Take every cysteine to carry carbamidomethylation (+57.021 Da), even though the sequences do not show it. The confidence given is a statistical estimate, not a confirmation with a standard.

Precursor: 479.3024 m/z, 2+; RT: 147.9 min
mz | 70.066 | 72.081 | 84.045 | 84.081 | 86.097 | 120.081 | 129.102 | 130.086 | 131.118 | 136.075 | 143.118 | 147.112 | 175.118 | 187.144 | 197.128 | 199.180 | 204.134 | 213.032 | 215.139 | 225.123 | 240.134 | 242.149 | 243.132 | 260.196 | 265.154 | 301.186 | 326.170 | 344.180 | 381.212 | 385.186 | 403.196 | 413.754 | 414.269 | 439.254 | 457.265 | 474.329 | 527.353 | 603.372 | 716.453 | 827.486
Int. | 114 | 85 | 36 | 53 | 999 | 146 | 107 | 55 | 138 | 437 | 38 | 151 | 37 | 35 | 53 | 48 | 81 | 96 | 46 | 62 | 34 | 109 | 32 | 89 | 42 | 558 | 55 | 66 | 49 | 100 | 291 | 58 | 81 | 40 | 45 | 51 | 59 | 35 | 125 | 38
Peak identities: 147.112 = y1; 260.196 = y2; 474.329 = y4; 603.372 = y5; 716.453 = y6; 242.149 = b2; 129.102 = y1-H2O; 130.086 = y1-NH3; 827.486 = y7-NH3; 413.754 = y7-H2O²⁺; 225.123 = b2-NH3; 326.170 = int LET-H2O; 344.180 = int LET; 457.265 = int LETI; 84.045 = E-H2O immonium; 84.081 = K-NH3 immonium; 86.097 = L/I immonium
Suggested sequence: IQLETIIK
Confidence: secure
Theoretical neutral mass: 956.5906 Da
Mass error: -0.4 ppm
Intensity explained: 45%
Cleavages seen: 5 of 7
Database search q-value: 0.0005
Protein: Epidermal growth factor receptor substrate 15-like 1 isoform X1 (eps15l1a, A0A8M9PFY2)
Location: 565-572
Organism: Danio rerio
Residues whose order the peaks leave open: I1-Q2, T5-I6

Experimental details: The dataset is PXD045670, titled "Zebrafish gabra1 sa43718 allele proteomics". Organism(s): Danio rerio. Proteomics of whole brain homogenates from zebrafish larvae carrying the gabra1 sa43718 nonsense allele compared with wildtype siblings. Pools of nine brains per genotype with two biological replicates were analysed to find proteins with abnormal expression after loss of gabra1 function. Recorded for this sample: material: whole brain homogenate. The digestion used trypsin. Measured on Q Exactive.